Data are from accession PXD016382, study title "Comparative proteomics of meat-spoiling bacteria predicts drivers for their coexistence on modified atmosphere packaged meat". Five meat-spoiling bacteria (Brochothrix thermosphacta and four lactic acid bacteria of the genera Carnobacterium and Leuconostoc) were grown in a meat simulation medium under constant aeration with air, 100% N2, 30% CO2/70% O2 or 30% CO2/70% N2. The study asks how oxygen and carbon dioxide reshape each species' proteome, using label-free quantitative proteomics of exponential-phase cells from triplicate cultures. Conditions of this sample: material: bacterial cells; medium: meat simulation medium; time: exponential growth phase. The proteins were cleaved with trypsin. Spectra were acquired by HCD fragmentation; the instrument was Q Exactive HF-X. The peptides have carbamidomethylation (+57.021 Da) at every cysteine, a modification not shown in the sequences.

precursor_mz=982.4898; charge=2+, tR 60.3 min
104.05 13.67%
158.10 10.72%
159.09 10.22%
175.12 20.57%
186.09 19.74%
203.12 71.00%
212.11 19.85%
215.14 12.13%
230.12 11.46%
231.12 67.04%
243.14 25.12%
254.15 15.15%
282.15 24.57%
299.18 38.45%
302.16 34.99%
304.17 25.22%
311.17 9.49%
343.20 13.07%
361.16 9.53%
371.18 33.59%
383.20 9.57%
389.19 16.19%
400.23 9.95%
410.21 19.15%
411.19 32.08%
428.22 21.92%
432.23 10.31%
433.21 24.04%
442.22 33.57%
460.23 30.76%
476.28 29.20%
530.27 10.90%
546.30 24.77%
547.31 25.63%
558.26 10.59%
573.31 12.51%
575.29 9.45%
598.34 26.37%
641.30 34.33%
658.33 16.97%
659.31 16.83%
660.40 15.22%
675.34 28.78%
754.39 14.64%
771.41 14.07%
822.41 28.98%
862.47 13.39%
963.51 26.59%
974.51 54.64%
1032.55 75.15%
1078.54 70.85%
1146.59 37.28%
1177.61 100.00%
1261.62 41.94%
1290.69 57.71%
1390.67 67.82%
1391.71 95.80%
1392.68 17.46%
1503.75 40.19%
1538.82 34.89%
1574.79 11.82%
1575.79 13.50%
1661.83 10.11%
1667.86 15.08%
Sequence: MVASAIEDNPLFELEER isolated at M+1
Match confidence: fairly confident
Competing matches: none
Modified residues: none | Bonds covered: 14 of 16 | Measured neutral mass: 1962.965 Da (M+1 peak) | Order taken from the database: M1-V2, P10-L11
Fragment ions:
m/z 1032.55: y8
m/z 203.12: a2
m/z 1390.67: y11
m/z 231.12: b2
m/z 1261.62: y10
m/z 1503.75: y12
m/z 1146.59: y9
m/z 302.16: b3
m/z 371.18: b4-H2O
m/z 442.22: b5-H2O
m/z 460.23: b5
m/z 822.41: y6
m/z 675.34: y5
m/z 304.17: y2
m/z 243.14: int. IE
m/z 546.30: y4
m/z 433.21: y3
m/z 175.12: y1
m/z 212.11: int. NP
m/z 389.19: b4
m/z 104.05: immonium M
m/z 1575.79: y13+i
m/z 343.20: int. ASAI
m/z 573.31: b6
m/z 215.14: int. IE-CO
m/z 1574.79: y13
m/z 230.12: int. ASA
m/z 432.23: a5
m/z 1661.83: y14